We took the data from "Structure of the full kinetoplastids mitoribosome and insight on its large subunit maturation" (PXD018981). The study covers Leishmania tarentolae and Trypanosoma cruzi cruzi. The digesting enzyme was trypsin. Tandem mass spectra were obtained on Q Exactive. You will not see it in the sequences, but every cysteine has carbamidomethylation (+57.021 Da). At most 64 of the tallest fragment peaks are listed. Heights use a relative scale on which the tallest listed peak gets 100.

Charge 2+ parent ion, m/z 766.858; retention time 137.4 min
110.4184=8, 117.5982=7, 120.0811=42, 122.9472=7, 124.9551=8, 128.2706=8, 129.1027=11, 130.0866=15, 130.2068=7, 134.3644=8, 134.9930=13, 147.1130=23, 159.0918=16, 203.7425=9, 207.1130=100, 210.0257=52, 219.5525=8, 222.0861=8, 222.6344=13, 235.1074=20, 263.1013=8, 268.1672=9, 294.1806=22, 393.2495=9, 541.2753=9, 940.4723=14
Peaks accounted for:
147.1130  y1 +K
294.1806  y2 +F
393.2495  y3 +V
235.1074  b2 +SF
129.1027  y1-H2O
130.0866  y1-NH3
207.1130  a2
263.1013  internal FD
120.0811  immonium F
159.0918  immonium W
Proposed peptides:
  SFDNEFDWVVFK (90%)
PTMs: none | Calculated monoisotopic mass: 1531.6983 Da | Intensity explained: 59% | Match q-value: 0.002 | Protein's organism: Leishmania tarentolae | Order taken from the database: S1-F2, D3-V9